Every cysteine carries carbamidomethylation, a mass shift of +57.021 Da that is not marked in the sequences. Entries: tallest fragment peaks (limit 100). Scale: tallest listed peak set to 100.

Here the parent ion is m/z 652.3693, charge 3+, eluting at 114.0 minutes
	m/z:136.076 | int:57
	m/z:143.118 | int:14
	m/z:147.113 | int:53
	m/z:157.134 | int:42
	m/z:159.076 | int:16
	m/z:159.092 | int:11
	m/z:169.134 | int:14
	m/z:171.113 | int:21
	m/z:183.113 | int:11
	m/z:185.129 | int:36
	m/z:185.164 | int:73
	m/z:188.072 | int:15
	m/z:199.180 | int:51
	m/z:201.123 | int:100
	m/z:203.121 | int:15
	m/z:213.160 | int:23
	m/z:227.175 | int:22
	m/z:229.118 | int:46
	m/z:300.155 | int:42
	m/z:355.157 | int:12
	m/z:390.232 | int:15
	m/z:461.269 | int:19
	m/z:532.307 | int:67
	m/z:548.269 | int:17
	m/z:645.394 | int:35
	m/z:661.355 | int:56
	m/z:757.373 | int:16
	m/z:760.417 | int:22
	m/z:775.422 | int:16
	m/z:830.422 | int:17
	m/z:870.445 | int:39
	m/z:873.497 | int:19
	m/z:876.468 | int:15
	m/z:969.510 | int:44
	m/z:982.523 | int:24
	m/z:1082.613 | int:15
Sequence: KALEEADLVLLVLNSAEK - fairly confident, 90%
Chemical formula: C87H151N21O29 | Intensity explained: 26% | Backbone bonds with an ion: 8 of 17 | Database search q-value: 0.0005 | Species: Streptococcus mutans | Precursor neutral mass: 1954.086 Da | Residues the ladder does not order: K1-D7, N14-E17
Fragment matches:
- y1+, 147.11
- b2-NH3+, 183.11
- y5+, 548.27
- y6+, 661.36
- b7+, 757.37
- y7+, 760.42
- b8+, 870.45
- y8+, 873.50
- b9+, 969.51
- b10+, 1082.61
Another precursor seems to contribute: DIALLLSEKVSHQDILDAIAASGVK, 4+, precursor 652.37. Ions: b2+ 229.12, b3+ 300.16, y4+ 390.23, y5+ 461.27, y6+ 532.31, y7+ 645.39

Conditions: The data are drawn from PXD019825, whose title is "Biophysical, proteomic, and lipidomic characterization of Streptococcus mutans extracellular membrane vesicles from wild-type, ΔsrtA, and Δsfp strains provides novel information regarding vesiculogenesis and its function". The sample was prepared from Streptococcus mutans serotype C. Bligh and Dyer protein extraction, trypsin/Lys-C digestion, nanoLC on C18 with a 260 min gradient, Q Exactive HF Orbitrap, label-free, data-dependent acquisition. Sample details: material: cytoplasmic membrane; medium: Terleckyj defined medium; genotype: srtA deletion. The digesting enzyme was trypsin. The measurements were made on Q Exactive HF.